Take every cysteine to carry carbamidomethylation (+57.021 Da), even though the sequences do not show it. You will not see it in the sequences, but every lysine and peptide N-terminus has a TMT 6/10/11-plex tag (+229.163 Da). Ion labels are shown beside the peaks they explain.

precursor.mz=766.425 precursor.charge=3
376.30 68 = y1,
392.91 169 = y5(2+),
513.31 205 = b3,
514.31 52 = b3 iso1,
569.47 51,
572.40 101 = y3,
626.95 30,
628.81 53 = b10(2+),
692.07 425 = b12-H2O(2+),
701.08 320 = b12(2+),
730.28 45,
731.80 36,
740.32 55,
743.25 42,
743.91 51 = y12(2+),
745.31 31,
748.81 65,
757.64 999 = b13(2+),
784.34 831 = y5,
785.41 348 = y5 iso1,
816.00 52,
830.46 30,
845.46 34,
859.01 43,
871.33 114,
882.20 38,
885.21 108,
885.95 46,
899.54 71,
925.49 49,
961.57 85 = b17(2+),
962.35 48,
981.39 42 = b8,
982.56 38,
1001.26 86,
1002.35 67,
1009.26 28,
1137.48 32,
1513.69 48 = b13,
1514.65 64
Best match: VAIPNSAVDCSGLPDPVK (fairly confident)
Intensity explained: 74%; Bonds covered: 8 of 17; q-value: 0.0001; Source protein: Endosome/lysosome-associated apoptosis and autophagy regulator family member 2 (Elapor2, Q3UZV7); Taxon: Mus musculus; Order not shown by the fragments: V1-I3, P4-S6, A7-V8, D9-C10, S11-G12, P14-D15, P16-V17

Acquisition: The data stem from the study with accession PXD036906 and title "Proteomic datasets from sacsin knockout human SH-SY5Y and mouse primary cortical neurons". The sample originates from Mus musculus. Proteolysis was carried out with trypsin. The data were collected using CID fragmentation. Fragment tolerance: 0.5 m/z.